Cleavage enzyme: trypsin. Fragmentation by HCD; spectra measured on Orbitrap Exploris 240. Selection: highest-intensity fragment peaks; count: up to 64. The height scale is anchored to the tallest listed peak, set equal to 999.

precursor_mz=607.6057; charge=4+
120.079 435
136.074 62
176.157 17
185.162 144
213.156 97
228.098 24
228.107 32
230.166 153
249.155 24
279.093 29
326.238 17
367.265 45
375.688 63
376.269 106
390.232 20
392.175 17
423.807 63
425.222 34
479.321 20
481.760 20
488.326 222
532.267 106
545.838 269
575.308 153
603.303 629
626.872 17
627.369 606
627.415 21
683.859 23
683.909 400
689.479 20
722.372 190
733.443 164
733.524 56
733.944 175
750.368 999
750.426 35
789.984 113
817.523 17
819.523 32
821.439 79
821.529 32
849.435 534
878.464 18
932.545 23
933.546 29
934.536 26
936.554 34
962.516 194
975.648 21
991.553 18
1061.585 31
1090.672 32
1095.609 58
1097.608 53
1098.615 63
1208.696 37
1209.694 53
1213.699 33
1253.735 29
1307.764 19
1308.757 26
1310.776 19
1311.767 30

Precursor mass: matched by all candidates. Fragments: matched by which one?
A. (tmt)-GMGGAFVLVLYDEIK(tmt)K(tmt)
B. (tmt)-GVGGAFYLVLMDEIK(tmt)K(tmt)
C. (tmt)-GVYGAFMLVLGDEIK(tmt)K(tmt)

A ((tmt)-GMGGAFVLVLYDEIK(tmt)K(tmt)). The b and y ions that match come to 19 for A, 8 for B and 8 for C.

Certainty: firm
Peaks accounted for: 120.079 (Imm-F), 136.074 (Imm-Y), 185.162 (internal VL-CO), 213.156 (internal VL), 230.166 (intact tag), 279.093 (internal YD), 326.238 (internal LVL), 367.265 (y2(2+)), 376.269 (y1), 390.232 (a2), 392.175 (internal LYD), 423.807 (y3(2+)), 479.321 (y4-H2O(2+)), 488.326 (y4(2+)), 532.267 (b4), 545.838 (y5(2+)), 575.308 (a5), 603.303 (b5), 627.369 (y6(2+)), 683.909 (y7(2+)), 722.372 (a6), 733.443 (y8(2+)), 733.524 (y2), 733.944 (y8(2+) M+1), 750.368 (b6), 789.984 (y9(2+)), 821.439 (a7), 849.435 (b7), 962.516 (b8), 975.648 (y4), 1061.585 (b9), 1090.672 (y5), 1253.735 (y6)